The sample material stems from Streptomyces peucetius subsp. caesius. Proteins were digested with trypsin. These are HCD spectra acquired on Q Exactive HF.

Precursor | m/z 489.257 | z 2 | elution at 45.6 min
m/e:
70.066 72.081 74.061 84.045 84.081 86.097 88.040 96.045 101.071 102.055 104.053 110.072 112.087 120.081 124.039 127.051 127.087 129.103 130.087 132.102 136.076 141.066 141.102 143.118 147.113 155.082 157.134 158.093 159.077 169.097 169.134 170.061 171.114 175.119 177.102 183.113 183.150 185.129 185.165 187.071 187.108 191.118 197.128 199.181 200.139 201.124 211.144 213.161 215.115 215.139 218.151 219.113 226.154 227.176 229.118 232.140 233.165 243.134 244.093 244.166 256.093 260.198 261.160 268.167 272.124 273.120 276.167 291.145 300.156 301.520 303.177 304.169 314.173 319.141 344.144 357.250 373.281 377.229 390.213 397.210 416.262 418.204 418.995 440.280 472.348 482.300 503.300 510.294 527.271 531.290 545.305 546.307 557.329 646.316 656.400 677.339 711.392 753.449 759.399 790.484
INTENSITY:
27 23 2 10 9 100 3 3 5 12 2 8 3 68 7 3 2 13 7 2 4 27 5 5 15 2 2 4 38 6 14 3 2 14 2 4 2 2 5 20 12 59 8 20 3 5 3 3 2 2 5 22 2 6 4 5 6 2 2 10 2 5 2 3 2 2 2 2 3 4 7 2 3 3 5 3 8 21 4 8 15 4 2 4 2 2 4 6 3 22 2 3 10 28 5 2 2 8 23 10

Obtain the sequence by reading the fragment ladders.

The neutral mass of the precursor (m/z 489.257, 2+) is 976.499 Da.

y ladder, read from the C-terminal end, beginning with water plus a proton (19.018):
y1 175.119: +156.101 = R
y2 232.140: +57.021 = G
y3 303.177: +71.037 = A
y4 416.262: +113.085 = L/I
y5 531.290: +115.028 = D
y6 646.316: +115.026 = D
y7 759.399: +113.083 = L/I
Going from the last y ion to the whole peptide (MH+): 218.11 = a gap that could be A + F

Reading, N- to C-terminus: [gap 218.11]LDDLAGR (unresolved stretches are given as masses). I and L are not distinguished.

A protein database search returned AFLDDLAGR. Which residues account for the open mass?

- AF: calculated 218.106, observed 218.11
The peptide's calculated mass is 976.498 Da.

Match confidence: secure, 99%
Peak assignments:
| m/z | ion |
|---|---|
| 86.10 | L/I immonium |
| 120.08 | F immonium |
| 191.12 | a2 |
| 646.32 | y6 |
| 759.40 | y7 |
| 219.11 | b2 |
| 531.29 | y5 |
| 416.26 | y4 |
| 175.12 | y1 |
| 303.18 | y3 |
| 233.17 | int FL-CO |
| 344.14 | int LDD |
| 201.12 | int LD-CO |
| 232.14 | y2 |
| 158.09 | y1-NH3 |
| 229.12 | int LD |
| 88.04 | D immonium |
| 300.16 | int DLA |
| 112.09 | R-NH3 immonium |
| 261.16 | int FL |
| 157.13 | int LA-CO |
| 185.13 | int LA |
| 215.12 | y2-NH3 |